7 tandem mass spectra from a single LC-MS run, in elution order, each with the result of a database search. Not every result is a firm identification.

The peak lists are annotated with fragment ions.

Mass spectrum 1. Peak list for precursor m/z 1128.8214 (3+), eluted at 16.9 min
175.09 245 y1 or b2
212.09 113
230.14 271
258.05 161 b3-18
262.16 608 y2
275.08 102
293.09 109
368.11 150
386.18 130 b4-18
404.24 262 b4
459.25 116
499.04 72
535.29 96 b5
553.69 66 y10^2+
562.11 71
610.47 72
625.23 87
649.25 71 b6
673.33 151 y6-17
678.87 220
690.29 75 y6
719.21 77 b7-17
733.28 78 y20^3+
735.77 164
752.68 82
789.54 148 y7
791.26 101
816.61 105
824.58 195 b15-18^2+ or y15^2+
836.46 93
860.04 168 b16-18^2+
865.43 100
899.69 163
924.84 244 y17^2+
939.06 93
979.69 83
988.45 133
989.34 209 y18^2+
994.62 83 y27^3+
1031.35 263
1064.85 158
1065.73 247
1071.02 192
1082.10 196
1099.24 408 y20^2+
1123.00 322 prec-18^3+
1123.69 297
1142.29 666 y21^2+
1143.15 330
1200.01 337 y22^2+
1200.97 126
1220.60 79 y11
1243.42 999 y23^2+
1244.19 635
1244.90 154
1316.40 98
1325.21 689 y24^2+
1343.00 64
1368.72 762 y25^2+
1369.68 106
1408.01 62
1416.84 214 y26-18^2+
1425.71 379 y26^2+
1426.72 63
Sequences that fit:
- SSTQMNSYSDSGYQEAGSFHNSQ[+0.9840]TVNKADSR (confidence 35%)
- SSTQMNSYSDSGYQEAGSFHN[+0.9840]SQTVNKADSR (confidence 25%)
- SSTQMNSYSDSGYQ[+0.9840]EAGSFHNSQTVNKADSR (confidence 15%)
Same sequence; the site is what is uncertain.

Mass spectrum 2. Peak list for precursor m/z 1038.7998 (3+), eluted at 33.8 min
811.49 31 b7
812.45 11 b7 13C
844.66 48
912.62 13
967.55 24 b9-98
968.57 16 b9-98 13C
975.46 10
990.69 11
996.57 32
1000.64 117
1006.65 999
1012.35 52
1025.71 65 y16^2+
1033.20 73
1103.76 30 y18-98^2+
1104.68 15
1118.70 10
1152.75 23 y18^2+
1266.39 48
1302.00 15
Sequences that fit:
- RLEISPDSS[+79.9663]PERAHYGHSEYQYAWR (confidence 35%)
- RLEISPDS[+79.9663]SPERAHYGHSEYQYAWR (confidence 5%)
- RLEIS[+79.9663]PDSSPERAHYGHSEYQYAWR (confidence 5%)
Same sequence; the site is what is uncertain.

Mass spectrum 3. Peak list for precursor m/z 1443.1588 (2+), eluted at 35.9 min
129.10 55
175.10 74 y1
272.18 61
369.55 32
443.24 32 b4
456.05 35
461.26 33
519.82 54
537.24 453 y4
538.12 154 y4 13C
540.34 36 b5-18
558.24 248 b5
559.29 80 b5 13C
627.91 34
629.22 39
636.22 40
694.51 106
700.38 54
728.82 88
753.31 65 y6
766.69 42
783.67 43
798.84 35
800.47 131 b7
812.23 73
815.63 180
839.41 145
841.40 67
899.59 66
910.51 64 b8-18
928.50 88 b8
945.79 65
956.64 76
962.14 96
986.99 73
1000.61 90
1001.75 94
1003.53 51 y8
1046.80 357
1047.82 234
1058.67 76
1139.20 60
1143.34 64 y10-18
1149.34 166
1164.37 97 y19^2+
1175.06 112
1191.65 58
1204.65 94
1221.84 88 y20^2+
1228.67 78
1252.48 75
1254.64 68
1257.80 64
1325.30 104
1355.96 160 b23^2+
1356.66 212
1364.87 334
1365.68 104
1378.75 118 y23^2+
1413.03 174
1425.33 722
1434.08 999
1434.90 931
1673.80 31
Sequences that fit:
- QASRDLEQPSYRYEASSYTDQFSR picked at isotope +1 (confidence 90%)

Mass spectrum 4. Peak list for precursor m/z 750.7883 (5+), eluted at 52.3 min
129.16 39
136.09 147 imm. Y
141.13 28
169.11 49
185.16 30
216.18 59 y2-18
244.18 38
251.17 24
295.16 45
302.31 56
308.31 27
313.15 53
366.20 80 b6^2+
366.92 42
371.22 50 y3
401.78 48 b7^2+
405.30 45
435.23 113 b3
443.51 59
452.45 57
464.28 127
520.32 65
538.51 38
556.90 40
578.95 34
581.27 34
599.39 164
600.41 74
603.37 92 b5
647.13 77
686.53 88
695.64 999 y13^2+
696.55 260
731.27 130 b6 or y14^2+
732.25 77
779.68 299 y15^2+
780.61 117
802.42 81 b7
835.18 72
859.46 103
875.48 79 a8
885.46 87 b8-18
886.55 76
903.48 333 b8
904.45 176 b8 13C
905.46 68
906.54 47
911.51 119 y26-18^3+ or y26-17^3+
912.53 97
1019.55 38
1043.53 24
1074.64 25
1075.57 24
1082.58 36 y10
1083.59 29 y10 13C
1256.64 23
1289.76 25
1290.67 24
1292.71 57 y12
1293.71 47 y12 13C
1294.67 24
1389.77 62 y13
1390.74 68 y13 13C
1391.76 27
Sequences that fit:
- RYDPAQATPPPPPLPSQYSQPAPPLSSSSLHIHSK picked at isotope +1 (confidence 90%)

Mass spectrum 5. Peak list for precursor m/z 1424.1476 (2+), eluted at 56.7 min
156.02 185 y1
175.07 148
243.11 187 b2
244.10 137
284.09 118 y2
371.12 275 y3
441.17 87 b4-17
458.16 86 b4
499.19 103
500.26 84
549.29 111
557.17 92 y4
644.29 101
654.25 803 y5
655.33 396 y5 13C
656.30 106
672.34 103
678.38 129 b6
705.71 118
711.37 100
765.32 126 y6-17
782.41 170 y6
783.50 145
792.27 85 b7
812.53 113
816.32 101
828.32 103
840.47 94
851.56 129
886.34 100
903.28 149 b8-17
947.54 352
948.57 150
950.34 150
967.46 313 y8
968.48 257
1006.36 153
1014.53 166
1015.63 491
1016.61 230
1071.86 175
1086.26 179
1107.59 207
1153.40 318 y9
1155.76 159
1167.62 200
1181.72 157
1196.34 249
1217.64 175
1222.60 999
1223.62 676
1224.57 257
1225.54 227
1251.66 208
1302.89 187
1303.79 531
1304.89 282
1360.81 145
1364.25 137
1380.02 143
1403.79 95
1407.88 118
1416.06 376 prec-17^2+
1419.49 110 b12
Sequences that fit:
- NQSQGYNQWQQGQFWGQKPWSQH (confidence 99%)

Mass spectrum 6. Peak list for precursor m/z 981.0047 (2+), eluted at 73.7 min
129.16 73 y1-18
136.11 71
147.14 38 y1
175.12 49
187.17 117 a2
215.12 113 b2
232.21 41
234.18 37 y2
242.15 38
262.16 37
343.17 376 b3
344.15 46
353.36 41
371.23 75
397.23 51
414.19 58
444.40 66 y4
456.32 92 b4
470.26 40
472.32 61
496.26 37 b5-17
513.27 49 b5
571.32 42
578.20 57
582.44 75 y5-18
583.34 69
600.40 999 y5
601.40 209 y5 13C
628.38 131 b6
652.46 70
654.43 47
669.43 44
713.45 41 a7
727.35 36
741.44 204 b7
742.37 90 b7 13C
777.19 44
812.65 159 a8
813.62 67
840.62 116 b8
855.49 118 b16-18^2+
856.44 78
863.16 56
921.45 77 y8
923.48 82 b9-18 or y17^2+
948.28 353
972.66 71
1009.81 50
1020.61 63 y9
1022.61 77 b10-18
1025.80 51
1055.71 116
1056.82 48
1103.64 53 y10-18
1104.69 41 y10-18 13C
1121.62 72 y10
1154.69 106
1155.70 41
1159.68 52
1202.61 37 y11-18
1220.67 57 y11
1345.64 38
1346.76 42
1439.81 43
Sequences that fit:
- DVQIGDIVTVGEC[+31.9898]RPLSK (confidence 85%)

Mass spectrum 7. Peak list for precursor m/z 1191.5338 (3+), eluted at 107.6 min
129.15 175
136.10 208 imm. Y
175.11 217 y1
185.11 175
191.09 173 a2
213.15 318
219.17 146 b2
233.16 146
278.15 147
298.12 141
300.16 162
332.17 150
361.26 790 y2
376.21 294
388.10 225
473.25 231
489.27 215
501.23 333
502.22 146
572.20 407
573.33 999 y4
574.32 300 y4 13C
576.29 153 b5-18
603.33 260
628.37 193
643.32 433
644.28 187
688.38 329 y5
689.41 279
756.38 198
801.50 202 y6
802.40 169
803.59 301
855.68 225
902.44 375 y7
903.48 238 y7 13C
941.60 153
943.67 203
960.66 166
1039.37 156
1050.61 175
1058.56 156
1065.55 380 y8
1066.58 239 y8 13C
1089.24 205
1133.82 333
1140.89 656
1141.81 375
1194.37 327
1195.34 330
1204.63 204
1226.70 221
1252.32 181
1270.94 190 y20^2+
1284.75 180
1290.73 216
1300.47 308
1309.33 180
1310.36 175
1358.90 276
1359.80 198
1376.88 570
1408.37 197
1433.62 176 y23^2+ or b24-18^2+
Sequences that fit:
- MSPDYLNPIFEHPLSECEFQEYTIDPDWR picked at isotope +1 (confidence 80%)

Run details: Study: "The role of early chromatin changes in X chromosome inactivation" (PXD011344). Sample from Mus musculus. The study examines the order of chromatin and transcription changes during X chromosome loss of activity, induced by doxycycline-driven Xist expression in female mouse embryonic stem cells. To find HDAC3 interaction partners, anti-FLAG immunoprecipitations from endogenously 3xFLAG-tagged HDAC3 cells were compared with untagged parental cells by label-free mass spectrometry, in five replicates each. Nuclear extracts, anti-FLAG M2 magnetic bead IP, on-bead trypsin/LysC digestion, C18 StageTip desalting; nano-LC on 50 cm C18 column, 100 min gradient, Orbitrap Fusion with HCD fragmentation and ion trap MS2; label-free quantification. Experimental condition: strain: TX1072 female embryonic stem cell line or derived clone; material: embryonic stem cell nuclear extract; extract: anti-FLAG immunoprecipitation, on-bead digest. The protease used was trypsin. Note that the data were acquired on Orbitrap Fusion with HCD fragmentation. Fragment masses are of low resolution, good to about 0.5 m/z.